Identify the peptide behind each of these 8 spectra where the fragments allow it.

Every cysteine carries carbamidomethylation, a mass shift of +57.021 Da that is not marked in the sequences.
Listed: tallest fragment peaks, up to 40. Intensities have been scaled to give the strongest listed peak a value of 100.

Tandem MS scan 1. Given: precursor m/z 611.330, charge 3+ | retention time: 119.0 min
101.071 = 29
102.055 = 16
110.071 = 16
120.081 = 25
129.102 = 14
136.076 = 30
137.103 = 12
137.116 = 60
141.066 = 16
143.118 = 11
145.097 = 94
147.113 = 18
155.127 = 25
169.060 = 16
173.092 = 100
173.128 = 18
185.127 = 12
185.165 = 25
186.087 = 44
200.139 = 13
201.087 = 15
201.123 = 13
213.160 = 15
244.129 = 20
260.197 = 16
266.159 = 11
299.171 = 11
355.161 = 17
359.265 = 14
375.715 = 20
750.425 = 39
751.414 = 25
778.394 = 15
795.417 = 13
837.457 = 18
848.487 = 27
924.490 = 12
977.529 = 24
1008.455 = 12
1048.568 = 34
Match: (carb)-EVALRATAENEFVVLK (confidence 0.90)
PTMs: carbamylation on the N-terminus
Measured neutral mass: 1830.968 Da
What each peak is: 147.11 -> y1 | 260.20 -> y2 | 359.27 -> y3 | 848.49 -> y7 | 977.53 -> y8 | 1048.57 -> y9 | 129.10 -> y1-H2O | 837.46 -> b8-H2O | 778.39 -> b14-NH3²⁺ | 244.13 -> a2 | 102.06 -> imm E | 120.08 -> imm F

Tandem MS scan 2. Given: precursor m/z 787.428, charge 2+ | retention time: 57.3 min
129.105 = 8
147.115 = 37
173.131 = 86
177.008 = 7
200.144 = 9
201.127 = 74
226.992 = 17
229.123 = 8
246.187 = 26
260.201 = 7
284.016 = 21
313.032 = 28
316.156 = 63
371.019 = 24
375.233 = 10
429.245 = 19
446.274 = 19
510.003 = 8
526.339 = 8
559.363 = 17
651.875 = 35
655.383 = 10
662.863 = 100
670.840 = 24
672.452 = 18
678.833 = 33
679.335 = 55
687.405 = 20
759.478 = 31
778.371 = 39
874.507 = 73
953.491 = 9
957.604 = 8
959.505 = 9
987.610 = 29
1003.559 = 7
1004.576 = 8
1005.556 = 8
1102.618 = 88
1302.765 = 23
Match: N(deam)RSLDLDSIIAEVK (confidence 0.45); NRSLDLDSIIAEVK as its M+1 isotope (confidence 0.15)
Measured neutral mass: 1572.841 Da
What each peak is under the best match: 147.12 -> y1 | 1102.62 -> y10

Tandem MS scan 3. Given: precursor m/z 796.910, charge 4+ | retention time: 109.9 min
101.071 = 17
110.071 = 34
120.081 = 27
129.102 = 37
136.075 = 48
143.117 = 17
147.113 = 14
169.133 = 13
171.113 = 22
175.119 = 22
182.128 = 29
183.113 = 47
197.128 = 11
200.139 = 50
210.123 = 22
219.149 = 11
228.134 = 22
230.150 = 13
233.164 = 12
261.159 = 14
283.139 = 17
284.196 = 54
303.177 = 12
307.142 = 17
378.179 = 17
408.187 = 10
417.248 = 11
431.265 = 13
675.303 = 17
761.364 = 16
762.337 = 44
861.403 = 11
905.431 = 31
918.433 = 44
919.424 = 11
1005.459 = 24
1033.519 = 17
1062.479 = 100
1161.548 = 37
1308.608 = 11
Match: QVIILNHPGQISAGYAPVLDCHTAHIACK as its M+1 isotope (confidence 0.55)
Measured neutral mass: 3183.611 Da (M+1 peak)
What each peak is: 147.11 -> y1 | 307.14 -> y2 | 378.18 -> y3 | 761.36 -> y13²⁺ | 228.13 -> b2 | 129.10 -> y1-H2O | 210.12 -> b2-H2O | 101.07 -> a1 | 200.14 -> a2 | 283.14 -> internal PGQ | 110.07 -> imm H | 136.08 -> imm Y

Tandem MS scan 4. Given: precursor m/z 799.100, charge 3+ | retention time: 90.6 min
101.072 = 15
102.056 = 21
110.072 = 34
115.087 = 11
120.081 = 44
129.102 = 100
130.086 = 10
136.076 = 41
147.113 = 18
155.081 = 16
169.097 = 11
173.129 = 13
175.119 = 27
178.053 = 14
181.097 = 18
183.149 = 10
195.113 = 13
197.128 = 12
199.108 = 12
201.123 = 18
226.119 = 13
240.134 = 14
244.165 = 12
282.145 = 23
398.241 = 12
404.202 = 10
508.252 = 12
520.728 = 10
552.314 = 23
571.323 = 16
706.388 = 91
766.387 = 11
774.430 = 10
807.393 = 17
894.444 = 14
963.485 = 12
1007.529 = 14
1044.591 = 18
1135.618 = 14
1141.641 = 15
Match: GVPTTPPQAGGPPPPPAAVPGPGPGPK (confidence 0.90)
PTMs: none
Measured neutral mass: 2394.278 Da
What each peak is: 147.11 -> y1 | 244.17 -> y2 | 398.24 -> y4 | 552.31 -> y6 | 706.39 -> y8 | 1044.59 -> y12 | 1141.64 -> y13 | 571.32 -> y13²⁺ | 963.49 -> b11 | 130.09 -> y1-NH3 | 129.10 -> a2 | 240.13 -> internal PAA | 508.25 -> internal PPQAGG | 101.07 -> imm Q

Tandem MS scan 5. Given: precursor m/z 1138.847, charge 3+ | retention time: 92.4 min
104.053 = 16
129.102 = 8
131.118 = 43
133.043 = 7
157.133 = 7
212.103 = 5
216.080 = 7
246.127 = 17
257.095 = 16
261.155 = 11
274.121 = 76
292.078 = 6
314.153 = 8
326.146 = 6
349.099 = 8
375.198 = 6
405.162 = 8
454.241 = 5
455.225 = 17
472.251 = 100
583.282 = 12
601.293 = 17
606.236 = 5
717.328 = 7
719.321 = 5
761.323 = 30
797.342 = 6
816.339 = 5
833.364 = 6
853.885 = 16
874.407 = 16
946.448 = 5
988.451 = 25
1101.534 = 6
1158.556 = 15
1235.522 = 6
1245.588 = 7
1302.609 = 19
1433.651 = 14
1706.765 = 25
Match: SEGCAPGSKKDSSLCKLCM(ox)GSGLNLCEPNNK (confidence 0.75); SEGCAP(ox)GSKKDSSLCKLCMGSGLNLCEPNNK (confidence 0.15)
Measured neutral mass: 3413.519 Da
What each peak is under the best match: 261.16 -> y2 | 375.20 -> y3 | 472.25 -> y4 | 601.29 -> y5 | 761.32 -> y6 | 874.41 -> y7 | 988.45 -> y8 | 1101.53 -> y9 | 1158.56 -> y10 | 1245.59 -> y11 | 1302.61 -> y12 | 129.10 -> y1-H2O | 454.24 -> y4-H2O | 455.23 -> y4-NH3 | 583.28 -> y5-H2O | 212.10 -> internal PN | 246.13 -> internal LC-CO | 274.12 -> internal LC | 326.15 -> internal PNN | 104.05 -> imm M | 133.04 -> imm C(cam)

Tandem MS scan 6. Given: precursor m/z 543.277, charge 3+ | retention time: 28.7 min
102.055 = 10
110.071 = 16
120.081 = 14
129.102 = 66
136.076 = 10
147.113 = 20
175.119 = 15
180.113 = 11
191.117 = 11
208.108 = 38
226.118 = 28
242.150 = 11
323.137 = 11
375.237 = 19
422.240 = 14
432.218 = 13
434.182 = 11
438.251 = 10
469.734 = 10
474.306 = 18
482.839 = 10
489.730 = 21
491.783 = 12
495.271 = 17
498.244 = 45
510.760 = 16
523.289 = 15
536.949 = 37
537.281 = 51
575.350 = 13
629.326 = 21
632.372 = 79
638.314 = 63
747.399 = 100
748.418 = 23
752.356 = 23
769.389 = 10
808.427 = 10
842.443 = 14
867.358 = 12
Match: (pyro)-QPTITDNKDGTVTVR (confidence 0.90)
PTMs: cyclisation to pyroglutamate on the N-terminus
Measured neutral mass: 1626.809 Da
What each peak is: 175.12 -> y1 | 375.24 -> y3 | 474.31 -> y4 | 575.35 -> y5 | 632.37 -> y6 | 747.40 -> y7 | 438.25 -> y8²⁺ | 495.27 -> y9²⁺ | 432.22 -> b8-H2O²⁺ | 489.73 -> b9-H2O²⁺ | 537.28 -> precursor-H2O³⁺

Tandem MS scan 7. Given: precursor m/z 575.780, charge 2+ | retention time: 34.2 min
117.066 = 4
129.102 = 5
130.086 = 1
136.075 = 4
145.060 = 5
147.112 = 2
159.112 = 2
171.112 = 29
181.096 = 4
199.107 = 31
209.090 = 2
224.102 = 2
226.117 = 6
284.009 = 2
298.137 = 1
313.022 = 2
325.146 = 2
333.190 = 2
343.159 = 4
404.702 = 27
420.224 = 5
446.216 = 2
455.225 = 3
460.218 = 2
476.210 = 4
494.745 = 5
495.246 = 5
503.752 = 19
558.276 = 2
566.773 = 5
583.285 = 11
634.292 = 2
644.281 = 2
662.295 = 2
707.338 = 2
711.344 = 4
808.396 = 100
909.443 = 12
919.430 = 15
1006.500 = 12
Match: GSPTPQYSWK (confidence 0.99)
PTMs: none
Measured neutral mass: 1149.545 Da
What each peak is: 147.11 -> y1 | 333.19 -> y2 | 420.22 -> y3 | 583.29 -> y4 | 711.34 -> y5 | 808.40 -> y6 | 404.70 -> y6²⁺ | 909.44 -> y7 | 455.23 -> y7²⁺ | 1006.50 -> y8 | 503.75 -> y8²⁺ | 145.06 -> b2 | 343.16 -> b4 | 129.10 -> y1-H2O | 130.09 -> y1-NH3 | 446.22 -> y7-H2O²⁺ | 494.75 -> y8-H2O²⁺ | 224.10 -> b3-H2O | 325.15 -> b4-H2O | 117.07 -> a2 | 566.77 -> precursor-H2O²⁺ | 171.11 -> internal PT-CO | 181.10 -> internal PT-H2O | 199.11 -> internal PT | 226.12 -> internal PQ | 476.21 -> internal PQYS | 662.30 -> internal PQYSW | 136.08 -> imm Y | 495.25 -> y8-H2O²⁺ 13C

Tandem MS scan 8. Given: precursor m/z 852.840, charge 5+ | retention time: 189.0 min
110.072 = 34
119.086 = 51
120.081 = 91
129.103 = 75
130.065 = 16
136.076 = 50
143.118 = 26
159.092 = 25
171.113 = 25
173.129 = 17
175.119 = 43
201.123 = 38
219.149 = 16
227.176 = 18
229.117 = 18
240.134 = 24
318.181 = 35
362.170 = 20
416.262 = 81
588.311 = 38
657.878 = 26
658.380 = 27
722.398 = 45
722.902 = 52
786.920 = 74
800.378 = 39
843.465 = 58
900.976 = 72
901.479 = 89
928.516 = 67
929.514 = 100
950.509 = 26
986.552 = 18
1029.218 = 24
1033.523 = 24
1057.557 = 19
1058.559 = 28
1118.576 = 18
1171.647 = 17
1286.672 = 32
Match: (ac)-QKTGTAEMSSILEERILGADTSVDLEETGRVLSIGDGIAR (confidence 0.60)
Measured neutral mass: 4259.164 Da
What each peak is: 175.12 -> y1 | 416.26 -> y4 | 588.31 -> y6 | 657.88 -> y13²⁺ | 722.40 -> y14²⁺ | 786.92 -> y15²⁺ | 843.47 -> y16²⁺ | 900.98 -> y17²⁺ | 950.51 -> y18²⁺ | 658.38 -> y13²⁺ 13C | 722.90 -> y14²⁺ 13C | 901.48 -> y17²⁺ 13C

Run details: The material is from Homo sapiens. Fragmentation technique: HCD.